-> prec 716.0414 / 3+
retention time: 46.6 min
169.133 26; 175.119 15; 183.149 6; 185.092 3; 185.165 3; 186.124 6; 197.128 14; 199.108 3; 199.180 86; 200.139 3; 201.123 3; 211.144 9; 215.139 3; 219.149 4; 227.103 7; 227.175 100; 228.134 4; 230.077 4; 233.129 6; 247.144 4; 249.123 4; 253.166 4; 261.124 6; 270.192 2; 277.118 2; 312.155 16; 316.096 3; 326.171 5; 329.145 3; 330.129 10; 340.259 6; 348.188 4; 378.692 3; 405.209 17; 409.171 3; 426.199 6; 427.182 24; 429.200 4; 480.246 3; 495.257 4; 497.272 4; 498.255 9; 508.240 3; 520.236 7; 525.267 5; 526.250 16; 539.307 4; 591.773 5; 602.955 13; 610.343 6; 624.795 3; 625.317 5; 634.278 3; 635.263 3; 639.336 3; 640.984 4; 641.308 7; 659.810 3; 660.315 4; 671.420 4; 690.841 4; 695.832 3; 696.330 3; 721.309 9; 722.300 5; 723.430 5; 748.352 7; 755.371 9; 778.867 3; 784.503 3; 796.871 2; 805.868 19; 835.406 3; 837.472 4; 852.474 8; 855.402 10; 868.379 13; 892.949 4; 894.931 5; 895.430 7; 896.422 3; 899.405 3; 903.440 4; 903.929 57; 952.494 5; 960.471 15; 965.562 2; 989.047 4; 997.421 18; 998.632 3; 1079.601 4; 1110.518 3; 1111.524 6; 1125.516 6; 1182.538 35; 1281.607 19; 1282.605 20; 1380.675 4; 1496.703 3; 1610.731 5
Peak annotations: 175.119 is y1, 405.209 is y3, 520.236 is y4, 634.278 is y5, 721.309 is y6, 868.379 is y7, 997.421 is y8, 1125.516 is y9, 1182.538 is y10, 591.773 is y10(2+), 1281.607 is y11, 641.308 is y11(2+), 1380.675 is y12, 690.841 is y12(2+), 748.352 is y13(2+), 1610.731 is y14, 805.868 is y14(2+), 855.402 is y15(2+), 903.929 is y16(2+), 602.955 is y16(3+), 960.471 is y17(2+), 227.175 is b2, 340.259 is b3, 894.931 is y16-H2O(2+), 199.180 is a2, 169.133 is internal-PV-CO, 183.149 is internal-LP-CO, 186.124 is internal-GK, 197.128 is internal-PV, 211.144 is internal-LP, 230.077 is internal-ND, 249.123 is internal-EF-CO, 277.118 is internal-EF, 312.155 is internal-PVD, 330.129 is internal-VDN[+0.9840], 427.182 is internal-PVDN[+0.9840], 429.200 is internal-VDN[+0.9840]V, 526.250 is internal-PVDN[+0.9840]V, 625.317 is internal-PVDN[+0.9840]VV, 895.430 is y16-H2O(2+)+i, 1282.605 is y11+i
Top candidate: LLLPVDN[+0.9840]VVGKEFSNDTER, probability 99%
Mods: deamidation on N7; Theoretical neutral mass: 2145.0954 Da; Precursor mass error: +3.3 ppm; Matched intensity: 74%; Cleavages seen: 16 of 18; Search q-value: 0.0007; Neutral mass: 2145.102 Da; Stretches of unproven order: T17-E18

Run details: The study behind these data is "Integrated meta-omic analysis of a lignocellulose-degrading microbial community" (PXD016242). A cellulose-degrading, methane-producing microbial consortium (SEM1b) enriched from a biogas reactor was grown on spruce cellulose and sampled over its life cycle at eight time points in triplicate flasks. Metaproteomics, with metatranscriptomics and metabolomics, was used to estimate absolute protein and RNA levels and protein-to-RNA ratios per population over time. Conditions of this sample: organism: SEM1b microbial consortium (Ruminiclostridium thermocellum, Coprothermobacter proteolyticus, Methanothermobacter thermautotrophicus and others); material: cells from culture; medium: spruce cellulose medium; time: 23 h. Proteolytic enzyme: trypsin. Fragmentation: HCD; instrument: Q Exactive.